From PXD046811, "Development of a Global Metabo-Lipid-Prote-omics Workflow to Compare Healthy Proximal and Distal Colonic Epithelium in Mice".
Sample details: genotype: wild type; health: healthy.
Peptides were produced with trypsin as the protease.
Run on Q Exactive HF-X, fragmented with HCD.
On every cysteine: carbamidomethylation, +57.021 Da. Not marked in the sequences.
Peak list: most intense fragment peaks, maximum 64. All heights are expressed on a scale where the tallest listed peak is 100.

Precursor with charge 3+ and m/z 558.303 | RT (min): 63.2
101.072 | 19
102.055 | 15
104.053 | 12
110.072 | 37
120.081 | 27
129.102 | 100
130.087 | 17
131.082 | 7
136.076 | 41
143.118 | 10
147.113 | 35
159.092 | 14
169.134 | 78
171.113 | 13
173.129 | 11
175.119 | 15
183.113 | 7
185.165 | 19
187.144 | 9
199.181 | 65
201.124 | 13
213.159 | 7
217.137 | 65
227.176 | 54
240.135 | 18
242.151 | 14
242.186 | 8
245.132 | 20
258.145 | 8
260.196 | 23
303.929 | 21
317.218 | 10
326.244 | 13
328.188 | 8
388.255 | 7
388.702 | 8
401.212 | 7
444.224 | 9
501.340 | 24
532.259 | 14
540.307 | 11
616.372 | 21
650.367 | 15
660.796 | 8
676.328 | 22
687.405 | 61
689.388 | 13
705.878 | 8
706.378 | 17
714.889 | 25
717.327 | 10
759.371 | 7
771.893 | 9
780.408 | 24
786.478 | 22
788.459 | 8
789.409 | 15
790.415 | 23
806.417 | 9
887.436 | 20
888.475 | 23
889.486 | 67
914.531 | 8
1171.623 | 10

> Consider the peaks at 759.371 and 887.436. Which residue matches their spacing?
The two peaks differ by 128.065; this matches glutamine (Q), residue mass 128.059.

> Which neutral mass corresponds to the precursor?
Result 1671.887 Da; calc: (m/z − 1.00728) × 3.

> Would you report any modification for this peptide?
None to report.

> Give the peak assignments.
147.113 -> y1, 260.196 -> y2, 388.255 -> y3, 501.340 -> y4, 616.372 -> y5, 687.405 -> y6, 786.478 -> y7, 914.531 -> y8, 1171.623 -> y10, 650.367 -> y11^2, 714.889 -> y12^2, 780.408 -> y13^2, 245.132 -> b2, 759.371 -> b6, 887.436 -> b7, 129.102 -> y1-H2O, 130.087 -> y1-NH3, 242.186 -> y2-H2O, 705.878 -> y12-H2O^2, 706.378 -> y12-NH3^2, 771.893 -> y13-NH3^2, 217.137 -> a2, 101.072 -> Q immonium, 102.055 -> E immonium, 104.053 -> M immonium

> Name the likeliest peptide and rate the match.
LMEKEQQVADLQLK (confidence 0.99)